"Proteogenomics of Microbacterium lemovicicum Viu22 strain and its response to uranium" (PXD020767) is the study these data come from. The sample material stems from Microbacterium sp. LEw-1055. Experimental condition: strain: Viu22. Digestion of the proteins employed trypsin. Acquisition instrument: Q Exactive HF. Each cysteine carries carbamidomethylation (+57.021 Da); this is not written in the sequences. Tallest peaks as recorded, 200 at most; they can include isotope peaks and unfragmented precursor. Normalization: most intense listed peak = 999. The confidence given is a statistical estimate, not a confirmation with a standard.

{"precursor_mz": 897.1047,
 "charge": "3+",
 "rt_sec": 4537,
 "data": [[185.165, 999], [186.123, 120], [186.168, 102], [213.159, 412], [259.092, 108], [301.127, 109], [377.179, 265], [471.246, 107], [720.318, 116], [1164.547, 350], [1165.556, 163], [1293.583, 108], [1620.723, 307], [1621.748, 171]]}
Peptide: VIEEIGKYHPTEEPSFIEVDSDR
Confidence: strong
Alternatives: none found
Modified residues: none | Molecular formula: C119H181N29O42 | Theoretical neutral mass: 2688.2919 Da | Precursor mass error: +0.1 ppm | Matched intensity: 95% | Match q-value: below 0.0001 | Residues the ladder does not order: V1-I2, I5-H9, P10-E12, P14-I17, E18-D20, S21-R23
Peak identities:
* 185.17 = a2
* 186.12 = internal GK
* 186.17 = a2 isotope
* 213.16 = b2
* 259.09 = internal EE
* 301.13 = internal YH
* 377.18 = y3
* 471.25 = b4
* 720.32 = y6
* 1164.55 = y10
* 1165.56 = y10 isotope
* 1293.58 = y11
* 1620.72 = y14